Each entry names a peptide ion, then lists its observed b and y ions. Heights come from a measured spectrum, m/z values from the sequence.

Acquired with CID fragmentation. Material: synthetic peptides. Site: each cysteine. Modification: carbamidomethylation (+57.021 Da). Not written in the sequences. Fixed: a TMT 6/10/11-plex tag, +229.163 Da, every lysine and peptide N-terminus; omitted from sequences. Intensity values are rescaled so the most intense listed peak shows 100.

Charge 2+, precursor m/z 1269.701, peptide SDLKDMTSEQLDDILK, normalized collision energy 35
#1 (376.276, 13%) y1
#2 (432.229, 11%) b2
#3 (489.360, 15%) y2
#4 (545.313, 3%) b3
#5 (601.845, 3%) y8^2+
#6 (602.444, 44%) y3
#7 (717.471, 52%) y4
#8 (733.384, 3%) b9^2+
#9 (797.413, 8%) b10^2+
#10 (832.498, 11%) y5
#11 (853.955, 2%) b11^2+
#12 (902.571, 19%) b4
#13 (911.469, 9%) b12^2+
#14 (945.582, 10%) y6
#15 (968.982, 45%) b13^2+
#16 (997.548, 6%) y13^2+
#17 (1017.598, 100%) b5
#18 (1025.524, 13%) b14^2+
#19 (1054.090, 83%) y14^2+
#20 (1073.640, 12%) y7
#21 (1082.066, 11%) b15^2+
#22 (1111.603, 9%) y15^2+
#23 (1148.639, 13%) b6
#24 (1202.683, 8%) y8
#25 (1249.686, 6%) b7
#26 (1289.715, 12%) y9
#27 (1336.718, 5%) b8
#28 (1390.763, 19%) y10
#29 (1465.761, 17%) b9
#30 (1521.803, 56%) y11
#31 (1593.819, 10%) b10
#32 (1636.830, 14%) y12
#33 (1706.904, 8%) b11
#34 (1821.930, 44%) b12
#35 (1936.957, 38%) b13
#36 (1994.088, 3%) y13

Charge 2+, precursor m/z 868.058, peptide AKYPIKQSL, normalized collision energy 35
#1 (301.207, 6%) b1
#2 (459.794, 1%) b4^2+
#3 (516.336, 3%) b5^2+
#4 (658.465, 67%) b2
#5 (694.965, 88%) b6^2+
#6 (704.450, 45%) y4
#7 (717.958, 35%) y8^2+
#8 (758.995, 100%) b7^2+
#9 (802.511, 90%) b8^2+
#10 (817.534, 6%) y5
#11 (821.529, 75%) b3
#12 (914.587, 94%) y6
#13 (918.581, 4%) b4
#14 (1031.665, 30%) b5
#15 (1077.651, 52%) y7
#16 (1388.923, 2%) b6
#17 (1434.908, 15%) y8

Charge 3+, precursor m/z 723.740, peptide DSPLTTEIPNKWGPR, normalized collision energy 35
#1 (272.172, 2%) y2
#2 (329.193, 6%) y3
#3 (345.197, 20%) b1
#4 (432.229, 17%) b2
#5 (436.769, 5%) y5^2+
#6 (493.790, 2%) y6^2+
#7 (515.273, 7%) y4
#8 (529.282, 5%) b3
#9 (542.317, 43%) y7^2+
#10 (598.859, 100%) y8^2+
#11 (642.366, 20%) b4
#12 (663.380, 3%) y9^2+
#13 (713.904, 14%) y10^2+
#14 (743.414, 10%) b5
#15 (764.428, 13%) y11^2+
#16 (820.970, 3%) y12^2+
#17 (827.974, 9%) b11^2+
#18 (844.461, 6%) b6
#19 (869.496, 27%) y13^2+
#20 (872.530, 6%) y5
#21 (913.012, 19%) y14^2+
#22 (921.014, 8%) b12^2+
#23 (949.525, 9%) b13^2+
#24 (973.504, 50%) b7
#25 (986.573, 5%) y6
#26 (998.051, 17%) b14^2+
#27 (1083.626, 44%) y7
#28 (1086.588, 12%) b8
#29 (1196.710, 5%) y8
#30 (1297.684, 1%) b10
#31 (1325.753, 2%) y9

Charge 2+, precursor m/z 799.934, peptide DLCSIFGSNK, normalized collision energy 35
#1 (345.197, 43%) b1
#2 (376.276, 54%) y1
#3 (458.281, 25%) b2
#4 (490.319, 20%) y2
#5 (491.282, 5%) y7^2+
#6 (571.297, 5%) y8^2+
#7 (577.351, 19%) y3
#8 (618.312, 46%) b3
#9 (627.839, 6%) y9^2+
#10 (634.372, 58%) y4
#11 (705.344, 65%) b4
#12 (781.441, 100%) y5
#13 (818.428, 34%) b5
#14 (894.525, 25%) y6
#15 (965.496, 41%) b6
#16 (981.557, 35%) y7
#17 (1022.518, 15%) b7
#18 (1109.550, 11%) b8
#19 (1141.587, 28%) y8
#20 (1223.593, 19%) b9
#21 (1254.671, 31%) y9

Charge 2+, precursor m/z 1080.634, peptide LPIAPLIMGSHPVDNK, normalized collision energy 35
#1 (343.254, 35%) b1
#2 (376.276, 29%) y1
#3 (440.307, 4%) b2
#4 (490.319, 40%) y2
#5 (541.793, 2%) y8^2+
#6 (553.391, 18%) b3
#7 (605.346, 9%) y3
#8 (607.313, 7%) y9^2+
#9 (624.428, 45%) b4
#10 (663.856, 4%) y10^2+
#11 (680.405, 5%) b11^2+
#12 (704.414, 9%) y4
#13 (720.398, 6%) y11^2+
#14 (721.481, 34%) b5
#15 (728.931, 7%) b12^2+
#16 (768.924, 25%) y12^2+
#17 (801.467, 55%) y5
#18 (804.443, 48%) y13^2+
#19 (834.565, 11%) b6
#20 (835.979, 2%) b14^2+
#21 (860.984, 5%) y14^2+
#22 (893.000, 3%) b15^2+
#23 (909.511, 100%) y15^2+
#24 (938.526, 13%) y6
#25 (947.649, 37%) b7
#26 (1025.558, 22%) y7
#27 (1082.579, 3%) y8
#28 (1135.711, 13%) b9
#29 (1213.620, 30%) y9
#30 (1222.743, 14%) b10
#31 (1326.704, 7%) y10
#32 (1359.802, 16%) b11
#33 (1439.788, 8%) y11
#34 (1456.855, 2%) b12
#35 (1536.841, 40%) y12
#36 (1555.923, 4%) b13
#37 (1607.878, 9%) y13
#38 (1670.950, 23%) b14
#39 (1720.962, 3%) y14
#40 (1784.993, 13%) b15
#41 (1818.015, 38%) y15

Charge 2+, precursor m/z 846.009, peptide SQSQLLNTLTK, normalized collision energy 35
#1 (317.202, 14%) b1
#2 (376.276, 67%) y1
#3 (445.261, 26%) b2
#4 (459.795, 3%) y6^2+
#5 (477.323, 70%) y2
#6 (532.293, 25%) b3
#7 (590.407, 38%) y3
#8 (660.351, 73%) b4
#9 (687.911, 1%) y10^2+
#10 (691.455, 51%) y4
#11 (773.435, 91%) b5
#12 (805.498, 100%) y5
#13 (886.520, 74%) b6
#14 (918.582, 78%) y6
#15 (1000.562, 42%) b7
#16 (1031.666, 47%) y7
#17 (1101.610, 24%) b8
#18 (1159.725, 20%) y8
#19 (1214.694, 38%) b9
#20 (1246.757, 34%) y9
#21 (1315.742, 46%) b10
#22 (1374.815, 18%) y10

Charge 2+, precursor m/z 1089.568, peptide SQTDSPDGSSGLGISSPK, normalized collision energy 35
#1 (317.202, 1%) b1
#2 (376.276, 7%) y1
#3 (445.261, 6%) b2
#4 (473.328, 37%) y2
#5 (546.308, 6%) b3
#6 (560.361, 10%) y3
#7 (647.393, 22%) y4
#8 (661.335, 100%) b4
#9 (748.367, 16%) b5
#10 (760.477, 4%) y5
#11 (817.498, 20%) y6
#12 (845.420, 1%) b6
#13 (930.582, 3%) y7
#14 (931.471, 3%) y17^2+
#15 (960.447, 86%) b7
#16 (987.604, 10%) y8
#17 (1017.469, 4%) b8
#18 (1074.636, 9%) y9
#19 (1104.501, 3%) b9
#20 (1161.668, 4%) y10
#21 (1191.533, 3%) b10
#22 (1218.689, 87%) y11
#23 (1248.554, 4%) b11
#24 (1333.716, 9%) y12
#25 (1361.638, 13%) b12
#26 (1418.660, 9%) b13
#27 (1430.769, 20%) y13
#28 (1517.801, 63%) y14
#29 (1531.744, 17%) b14
#30 (1618.776, 7%) b15
#31 (1632.828, 4%) y15
#32 (1705.808, 16%) b16
#33 (1733.875, 4%) y16
#34 (1802.861, 1%) b17
#35 (1861.934, 1%) y17

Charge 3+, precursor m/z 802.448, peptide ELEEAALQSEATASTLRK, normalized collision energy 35
#1 (323.234, 3%) y3^2+
#2 (359.213, 37%) b1
#3 (373.758, 4%) y4^2+
#4 (376.276, 26%) y1
#5 (417.274, 3%) y5^2+
#6 (452.793, 5%) y6^2+
#7 (472.297, 21%) b2
#8 (503.316, 5%) y7^2+
#9 (532.377, 5%) y2
#10 (538.835, 56%) y8^2+
#11 (601.339, 49%) b3
#12 (603.356, 13%) y9^2+
#13 (645.461, 17%) y3
#14 (646.872, 38%) y10^2+
#15 (710.901, 44%) y11^2+
#16 (730.382, 76%) b4
#17 (746.509, 9%) y4
#18 (767.444, 53%) y12^2+
#19 (833.541, 24%) y5
#20 (838.481, 38%) y14^2+
#21 (872.456, 100%) b6
#22 (903.002, 37%) y15^2+
#23 (904.578, 45%) y6
#24 (967.523, 51%) y16^2+
#25 (985.540, 50%) b7
#26 (1005.625, 24%) y7
#27 (1015.534, 21%) b17^2+
#28 (1024.065, 97%) y17^2+
#29 (1076.662, 24%) y8
#30 (1113.599, 17%) b8
#31 (1200.631, 5%) b9
#32 (1205.705, 14%) y9
#33 (1292.737, 24%) y10
#34 (1329.674, 8%) b10
#35 (1400.711, 4%) b11
#36 (1420.796, 12%) y11
#37 (1501.758, 1%) b12
#38 (1533.880, 4%) y12
#39 (1604.917, 1%) y13
#40 (1675.954, 1%) y14

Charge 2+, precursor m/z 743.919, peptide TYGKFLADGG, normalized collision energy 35
#1 (331.218, 2%) b1
#2 (494.281, 2%) b2
#3 (528.318, 7%) b5^2+
#4 (584.860, 12%) b6^2+
#5 (620.379, 13%) b7^2+
#6 (677.892, 100%) b8^2+
#7 (706.403, 6%) b9^2+
#8 (993.557, 3%) y8
#9 (1156.620, 3%) y9

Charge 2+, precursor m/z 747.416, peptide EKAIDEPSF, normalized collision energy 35
#1 (253.118, 3%) y2
#2 (350.171, 6%) y3
#3 (359.213, 4%) b1
#4 (450.800, 7%) b4^2+
#5 (479.214, 2%) y4
#6 (508.313, 100%) b5^2+
#7 (572.834, 34%) b6^2+
#8 (621.361, 8%) b7^2+
#9 (664.877, 20%) b8^2+
#10 (716.471, 3%) b2
#11 (787.508, 3%) b3
#12 (900.592, 4%) b4
#13 (1015.619, 17%) b5
#14 (1135.620, 2%) y8
#15 (1144.661, 13%) b6

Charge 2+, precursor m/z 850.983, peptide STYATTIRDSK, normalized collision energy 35
#1 (317.202, 6%) b1
#2 (376.276, 11%) y1
#3 (418.250, 9%) b2
#4 (463.308, 100%) y2
#5 (474.787, 2%) y6^2+
#6 (525.311, 2%) y7^2+
#7 (560.830, 8%) y8^2+
#8 (562.319, 8%) b8^2+
#9 (578.335, 15%) y3
#10 (581.313, 18%) b3
#11 (619.833, 48%) b9^2+
#12 (642.361, 9%) y9^2+
#13 (652.350, 21%) b4
#14 (663.349, 9%) b10^2+
#15 (692.885, 9%) y10^2+
#16 (734.436, 12%) y4
#17 (753.398, 15%) b5
#18 (854.446, 3%) b6
#19 (948.568, 12%) y6
#20 (967.530, 6%) b7
#21 (1049.615, 18%) y7
#22 (1120.652, 17%) y8
#23 (1123.631, 12%) b8
#24 (1238.658, 92%) b9
#25 (1283.716, 14%) y9
#26 (1325.690, 6%) b10
#27 (1384.763, 12%) y10

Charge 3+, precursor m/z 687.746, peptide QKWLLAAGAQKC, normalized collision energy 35
#1 (332.686, 1%) y3^2+
#2 (358.229, 10%) b1
#3 (396.715, 1%) y5^2+
#4 (432.234, 2%) y6^2+
#5 (451.287, 24%) b3^2+
#6 (507.829, 57%) b4^2+
#7 (524.295, 1%) y8^2+
#8 (536.306, 17%) y2
#9 (564.371, 75%) b5^2+
#10 (580.837, 3%) y9^2+
#11 (599.889, 100%) b6^2+
#12 (635.408, 75%) b7^2+
#13 (663.919, 23%) b8^2+
#14 (664.365, 45%) y3
#15 (673.876, 10%) y10^2+
#16 (699.437, 15%) b9^2+
#17 (715.487, 3%) b2
#18 (735.402, 13%) y4
#19 (763.466, 20%) b10^2+
#20 (792.424, 40%) y5
#21 (852.505, 10%) y11^2+
#22 (863.461, 27%) y6
#23 (901.566, 4%) b3
#24 (934.498, 22%) y7
#25 (942.095, 6%) b11^2+
#26 (1014.650, 3%) b4
#27 (1047.582, 12%) y8
#28 (1127.734, 3%) b5
#29 (1160.666, 3%) y9
#30 (1198.771, 4%) b6
#31 (1269.808, 2%) b7

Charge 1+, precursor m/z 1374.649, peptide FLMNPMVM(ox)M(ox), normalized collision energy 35
#1 (490.323, 7%) b2
#2 (621.363, 16%) b3
#3 (640.250, 10%) y5
#4 (735.406, 65%) b4
#5 (754.293, 4%) y6
#6 (832.459, 6%) b5
#7 (885.334, 1%) y7
#8 (963.499, 33%) b6
#9 (998.418, 3%) y8
#10 (1062.568, 100%) b7
#11 (1209.603, 50%) b8